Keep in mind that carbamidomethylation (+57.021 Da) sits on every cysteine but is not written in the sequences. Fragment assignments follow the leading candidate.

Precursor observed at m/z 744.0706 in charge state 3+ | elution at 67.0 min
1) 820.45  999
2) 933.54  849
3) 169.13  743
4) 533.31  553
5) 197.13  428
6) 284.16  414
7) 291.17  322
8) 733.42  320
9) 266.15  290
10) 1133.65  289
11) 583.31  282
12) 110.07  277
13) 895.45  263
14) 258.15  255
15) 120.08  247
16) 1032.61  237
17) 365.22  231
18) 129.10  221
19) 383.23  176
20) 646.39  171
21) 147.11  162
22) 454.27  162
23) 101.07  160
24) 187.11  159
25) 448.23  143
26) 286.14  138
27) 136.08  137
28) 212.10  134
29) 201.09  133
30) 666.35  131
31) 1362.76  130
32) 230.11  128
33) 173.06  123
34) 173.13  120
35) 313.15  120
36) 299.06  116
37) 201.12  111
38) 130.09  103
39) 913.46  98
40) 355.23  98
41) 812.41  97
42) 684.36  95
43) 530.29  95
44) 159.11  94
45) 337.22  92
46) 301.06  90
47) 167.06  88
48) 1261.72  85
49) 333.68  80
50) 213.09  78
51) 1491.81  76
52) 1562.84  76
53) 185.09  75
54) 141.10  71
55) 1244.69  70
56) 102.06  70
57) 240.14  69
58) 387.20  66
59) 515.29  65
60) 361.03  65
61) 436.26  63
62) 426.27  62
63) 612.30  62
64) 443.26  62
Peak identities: 101.07 [imm Q], 102.06 [imm E], 173.06 [b2], 258.15 [a3], 266.15 [int(PVS-H2O)], 284.16 [int(PVS)], 286.14 [b3], 383.23 [int(PVSV)], 387.20 [y4-H2O], 454.27 [int(PVSVA)], 515.29 [y5-H2O], 533.31 [y5], 583.31 [int(PVSVAE)], 646.39 [y6], 733.42 [y7], 820.45 [y8], 933.54 [y9], 1032.61 [y10], 1133.65 [y11], 1244.69 [y12-NH3], 1261.72 [y12], 1362.76 [y13], 1491.81 [y14], 1562.84 [y15]
Candidates:
* DGIPVSVAETQTVISSIKGSKN	99%
Precursor mass error: +2.1 ppm | Share of listed intensity explained: 50% | Precursor neutral mass: 2229.190 Da | Order taken from the database: D1-G2, P4-V7, K18-N22

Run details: The specimen is from Homo sapiens. Sample details: material: cells; method: Q Exactive LC-MS/MS. How were the ions fragmented? By HCD.